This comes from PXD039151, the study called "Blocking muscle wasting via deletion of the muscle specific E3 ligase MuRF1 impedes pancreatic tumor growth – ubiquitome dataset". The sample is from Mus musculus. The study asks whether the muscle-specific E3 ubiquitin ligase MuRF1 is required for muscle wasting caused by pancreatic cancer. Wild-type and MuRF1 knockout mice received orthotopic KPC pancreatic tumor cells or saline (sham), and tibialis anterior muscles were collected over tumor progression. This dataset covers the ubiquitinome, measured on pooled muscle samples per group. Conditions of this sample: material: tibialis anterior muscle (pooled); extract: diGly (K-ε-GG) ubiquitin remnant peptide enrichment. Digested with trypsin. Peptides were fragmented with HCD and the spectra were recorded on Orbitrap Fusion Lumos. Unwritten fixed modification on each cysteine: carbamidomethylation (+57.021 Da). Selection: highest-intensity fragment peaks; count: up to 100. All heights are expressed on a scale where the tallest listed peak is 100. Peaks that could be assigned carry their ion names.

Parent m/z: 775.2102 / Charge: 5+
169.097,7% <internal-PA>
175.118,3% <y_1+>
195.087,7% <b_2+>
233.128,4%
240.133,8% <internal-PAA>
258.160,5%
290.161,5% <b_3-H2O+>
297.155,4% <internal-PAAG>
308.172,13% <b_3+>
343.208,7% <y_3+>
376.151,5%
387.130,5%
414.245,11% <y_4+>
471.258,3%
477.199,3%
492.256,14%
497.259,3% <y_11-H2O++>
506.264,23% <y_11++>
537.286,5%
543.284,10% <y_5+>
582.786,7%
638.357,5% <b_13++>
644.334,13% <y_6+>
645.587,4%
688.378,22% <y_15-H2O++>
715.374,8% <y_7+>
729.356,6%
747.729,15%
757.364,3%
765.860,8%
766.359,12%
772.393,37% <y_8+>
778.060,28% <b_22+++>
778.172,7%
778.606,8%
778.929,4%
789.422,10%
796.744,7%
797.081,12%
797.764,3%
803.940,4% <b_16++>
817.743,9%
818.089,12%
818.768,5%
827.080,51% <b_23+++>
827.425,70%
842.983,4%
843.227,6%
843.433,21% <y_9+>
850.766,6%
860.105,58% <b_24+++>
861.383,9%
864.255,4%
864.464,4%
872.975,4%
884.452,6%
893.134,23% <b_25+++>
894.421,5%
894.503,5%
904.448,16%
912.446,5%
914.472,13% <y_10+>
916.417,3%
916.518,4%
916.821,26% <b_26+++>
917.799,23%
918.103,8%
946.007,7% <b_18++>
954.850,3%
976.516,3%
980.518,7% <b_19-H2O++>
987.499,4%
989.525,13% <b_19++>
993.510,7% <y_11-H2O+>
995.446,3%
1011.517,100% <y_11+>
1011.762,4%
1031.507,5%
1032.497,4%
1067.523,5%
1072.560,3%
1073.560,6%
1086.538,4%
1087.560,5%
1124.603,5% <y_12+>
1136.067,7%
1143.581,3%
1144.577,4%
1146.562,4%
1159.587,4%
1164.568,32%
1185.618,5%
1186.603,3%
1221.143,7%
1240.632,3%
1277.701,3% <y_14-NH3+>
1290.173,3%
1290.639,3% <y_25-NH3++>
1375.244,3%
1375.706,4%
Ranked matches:
* HGLPGVGVTTSLRPPHHFSPPCFVVALPAAGATEAPAR: almost certain, 99%
PTMs: only the fixed ones
Calculated mass: 3871.0104 Da
Error: +1.1 ppm
Backbone bonds with an ion: 21 of 37
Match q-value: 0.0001
Taxon: Mus musculus
Neutral mass: 3871.015 Da
Order not shown by the fragments: H1-G2, P4-R13, P14-H16, H17-F18, P20-C22, P36-A37